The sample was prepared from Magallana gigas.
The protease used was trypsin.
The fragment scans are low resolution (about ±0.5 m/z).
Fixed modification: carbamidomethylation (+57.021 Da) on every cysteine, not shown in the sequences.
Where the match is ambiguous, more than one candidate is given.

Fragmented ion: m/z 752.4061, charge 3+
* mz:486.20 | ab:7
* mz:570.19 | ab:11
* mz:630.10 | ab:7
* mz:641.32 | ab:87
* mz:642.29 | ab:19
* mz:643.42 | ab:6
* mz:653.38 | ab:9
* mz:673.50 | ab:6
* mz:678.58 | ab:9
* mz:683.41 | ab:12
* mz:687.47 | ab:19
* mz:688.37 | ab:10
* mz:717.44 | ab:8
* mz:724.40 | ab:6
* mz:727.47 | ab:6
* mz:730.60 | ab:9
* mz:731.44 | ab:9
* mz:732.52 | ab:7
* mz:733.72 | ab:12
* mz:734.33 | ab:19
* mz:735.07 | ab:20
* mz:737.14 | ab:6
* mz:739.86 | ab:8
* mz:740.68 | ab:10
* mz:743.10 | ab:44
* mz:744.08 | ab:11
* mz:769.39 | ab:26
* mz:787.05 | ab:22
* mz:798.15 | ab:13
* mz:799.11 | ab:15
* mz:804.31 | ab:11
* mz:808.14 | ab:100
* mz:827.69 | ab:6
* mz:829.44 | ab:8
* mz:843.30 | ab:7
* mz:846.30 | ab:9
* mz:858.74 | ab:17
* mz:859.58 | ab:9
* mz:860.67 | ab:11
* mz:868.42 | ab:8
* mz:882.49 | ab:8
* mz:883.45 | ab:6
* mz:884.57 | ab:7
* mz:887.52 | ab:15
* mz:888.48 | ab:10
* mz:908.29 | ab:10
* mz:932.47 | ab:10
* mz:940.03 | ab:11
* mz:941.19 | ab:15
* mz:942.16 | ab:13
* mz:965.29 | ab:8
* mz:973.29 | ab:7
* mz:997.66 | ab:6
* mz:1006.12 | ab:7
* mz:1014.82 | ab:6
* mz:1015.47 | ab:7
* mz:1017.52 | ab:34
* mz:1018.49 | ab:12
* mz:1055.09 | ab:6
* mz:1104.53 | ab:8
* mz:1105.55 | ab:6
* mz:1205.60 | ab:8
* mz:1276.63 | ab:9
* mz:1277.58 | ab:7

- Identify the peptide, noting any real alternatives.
  LIDDLIGKTQEFLQPNPASR [99%]

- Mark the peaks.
  641.32 = y6; 769.39 = y7; 882.49 = y8; 787.05 = y14^2; 1015.47 = y18^2; 570.19 = b5; 683.41 = b6; 868.42 = b8; 687.47 = b12^2; 808.14 = b14^2; 997.66 = b18^2; 1006.12 = y18-H2O^2; 678.58 = b12-H2O^2; 735.07 = b13-H2O^2; 799.11 = b14-H2O^2; 642.29 = y6 iso1

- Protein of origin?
  Endophilin-A2 (A0A8W8ICQ7), residues 46 to 65 (other genes whose proteins hold it: 1).